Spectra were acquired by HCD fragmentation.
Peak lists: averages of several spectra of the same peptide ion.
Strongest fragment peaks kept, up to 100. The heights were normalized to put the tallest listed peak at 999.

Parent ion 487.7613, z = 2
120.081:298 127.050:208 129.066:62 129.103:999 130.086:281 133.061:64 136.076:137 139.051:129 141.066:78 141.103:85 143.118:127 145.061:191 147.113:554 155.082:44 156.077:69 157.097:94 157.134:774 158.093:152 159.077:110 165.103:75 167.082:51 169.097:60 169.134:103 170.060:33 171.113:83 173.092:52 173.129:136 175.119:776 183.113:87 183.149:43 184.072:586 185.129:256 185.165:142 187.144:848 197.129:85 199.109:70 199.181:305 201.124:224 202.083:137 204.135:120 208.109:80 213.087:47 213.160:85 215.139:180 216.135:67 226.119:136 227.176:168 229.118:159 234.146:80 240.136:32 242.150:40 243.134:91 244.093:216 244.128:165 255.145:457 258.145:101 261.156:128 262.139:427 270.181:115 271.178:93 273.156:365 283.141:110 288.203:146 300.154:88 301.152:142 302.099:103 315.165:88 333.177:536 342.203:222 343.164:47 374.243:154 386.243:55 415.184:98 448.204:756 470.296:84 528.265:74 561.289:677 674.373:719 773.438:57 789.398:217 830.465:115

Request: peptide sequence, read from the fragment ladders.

The neutral mass is 973.508 Da for the 2+ precursor at m/z 487.7613.

Here is the y series, read from the C-terminus and starting from water plus a proton (19.018):
y1 147.113: +128.095 = K
y2 262.139: +115.026 = D
y3 333.177: +71.038 = A
y4 448.204: +115.027 = D
y5 561.289: +113.085 = L/I
y6 674.373: +113.084 = L/I
y7 773.438: +99.065 = V
y8 830.465: +57.027 = G
Subtracting the last y ion from MH+: 144.05 = a gap consistent with G + S

b series, read from the N-terminus, beginning at a proton (1.007):
b2 145.061: +144.054 = a gap consistent with G + S
b3 202.083: +57.022 = G
b4 301.152: +99.069 = V

From these steps alone: [gap 144.054]GVLLDADK. I and L are not distinguished.

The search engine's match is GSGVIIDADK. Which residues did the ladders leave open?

GS accounts for the 144.054 gap (calc. 144.053).
Whole peptide: calculated 973.508 Da, measured 973.508.

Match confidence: 0.99
Ions assigned: 129.103 = y1-H2O, 448.204 = y4, 674.373 = y6, 561.289 = y5, 184.072 = b3-H2O, 147.113 = y1, 333.177 = y3, 262.139 = y2, 273.156 = a4, 130.086 = y1-NH3, 342.203 = int IID, 127.050 = b2-H2O, 145.061 = b2, 244.128 = y2-H2O, 301.152 = b4, 202.083 = b3, 270.181 = int GVI, 830.465 = y8, 283.141 = b4-H2O, 302.099 = int DAD, 415.184 = int IDAD, 315.165 = y3-H2O, 300.154 = int IDA, 773.438 = y7